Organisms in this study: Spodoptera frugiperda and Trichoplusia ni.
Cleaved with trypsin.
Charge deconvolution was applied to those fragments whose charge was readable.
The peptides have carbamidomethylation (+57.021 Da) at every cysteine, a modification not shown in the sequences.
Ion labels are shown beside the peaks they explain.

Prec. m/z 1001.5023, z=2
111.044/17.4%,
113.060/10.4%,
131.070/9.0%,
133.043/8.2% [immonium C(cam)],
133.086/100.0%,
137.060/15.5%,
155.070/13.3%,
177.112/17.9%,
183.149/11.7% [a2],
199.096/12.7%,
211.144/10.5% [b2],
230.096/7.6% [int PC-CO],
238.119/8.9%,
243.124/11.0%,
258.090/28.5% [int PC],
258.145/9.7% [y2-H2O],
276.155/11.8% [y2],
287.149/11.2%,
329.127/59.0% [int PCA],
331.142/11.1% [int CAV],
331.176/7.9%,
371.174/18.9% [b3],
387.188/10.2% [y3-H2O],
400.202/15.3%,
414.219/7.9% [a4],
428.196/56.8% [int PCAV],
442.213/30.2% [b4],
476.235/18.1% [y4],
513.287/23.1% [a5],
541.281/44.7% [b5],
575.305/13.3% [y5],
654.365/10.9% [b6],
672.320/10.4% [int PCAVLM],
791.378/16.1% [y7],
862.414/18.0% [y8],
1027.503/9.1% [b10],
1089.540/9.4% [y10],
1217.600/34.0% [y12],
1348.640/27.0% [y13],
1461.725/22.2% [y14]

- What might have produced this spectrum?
  IPCAVLMGANIASEVAEEK
Confidence: very strong

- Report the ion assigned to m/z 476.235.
  The peak at m/z 476.235 is the ion y4, which here means the last 4 residues (AEEK), charge 1+.

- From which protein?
  Glycerol-3-phosphate dehydrogenase [NAD(+)] (LOC118268149, A0A9R0D2Z8, Spodoptera frugiperda), residues 147 to 165 (not unique: other genes encoding it, 1).

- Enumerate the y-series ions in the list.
  y2, y4, y5, y7, y8, y10, y12, y13 and y14.